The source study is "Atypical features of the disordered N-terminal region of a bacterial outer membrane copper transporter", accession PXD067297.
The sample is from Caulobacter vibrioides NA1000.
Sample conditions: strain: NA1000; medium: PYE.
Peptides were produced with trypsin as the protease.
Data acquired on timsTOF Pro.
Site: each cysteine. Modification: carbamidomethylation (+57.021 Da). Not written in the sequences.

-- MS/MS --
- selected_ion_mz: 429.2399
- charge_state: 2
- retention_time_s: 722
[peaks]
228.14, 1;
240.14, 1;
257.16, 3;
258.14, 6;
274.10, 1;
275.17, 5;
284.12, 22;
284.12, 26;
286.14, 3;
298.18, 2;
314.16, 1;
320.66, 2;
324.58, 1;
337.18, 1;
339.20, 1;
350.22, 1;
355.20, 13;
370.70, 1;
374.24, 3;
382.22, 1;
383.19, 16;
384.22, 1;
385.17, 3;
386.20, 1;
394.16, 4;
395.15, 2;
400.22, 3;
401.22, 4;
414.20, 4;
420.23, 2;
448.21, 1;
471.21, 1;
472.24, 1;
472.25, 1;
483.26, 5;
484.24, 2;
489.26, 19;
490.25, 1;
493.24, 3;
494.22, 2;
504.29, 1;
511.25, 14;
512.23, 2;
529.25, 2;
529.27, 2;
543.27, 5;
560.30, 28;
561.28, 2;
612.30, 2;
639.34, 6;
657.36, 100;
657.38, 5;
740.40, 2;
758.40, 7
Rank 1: VTPADVQK
Certainty: very high, 99%
Formula: C37H64N10O13 | Calculated monoisotopic mass: 856.4654 Da | Precursor error: -0.2 ppm | Share of listed intensity explained: 74% | Backbone bonds with an ion: 6 of 7 | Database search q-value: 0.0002 | Protein: Peptidase, M16 family (CCNA_02721, A0A0H3CCX1) | Residues: 944-951 | Measured neutral mass: 856.465 Da
Explained peaks: 275.17 y2; 374.24 y3; 489.26 y4; 560.30 y5; 657.36 y6; 758.40 y7; 298.18 b3; 484.24 b5; 257.16 y2-H2O; 258.14 y2-NH3; 472.24 y4-NH3; 543.27 y5-NH3; 639.34 y6-H2O; 320.66 y6-NH3^2+; 740.40 y7-H2O; 370.70 y7-H2O^2+; 420.23 p-H2O^2+; 228.14 internal VQ; 284.12 internal PAD; 286.14 internal ADV; 383.19 internal PADV; 385.17 internal TPAD; 414.20 internal ADVQ; 511.25 internal PADVQ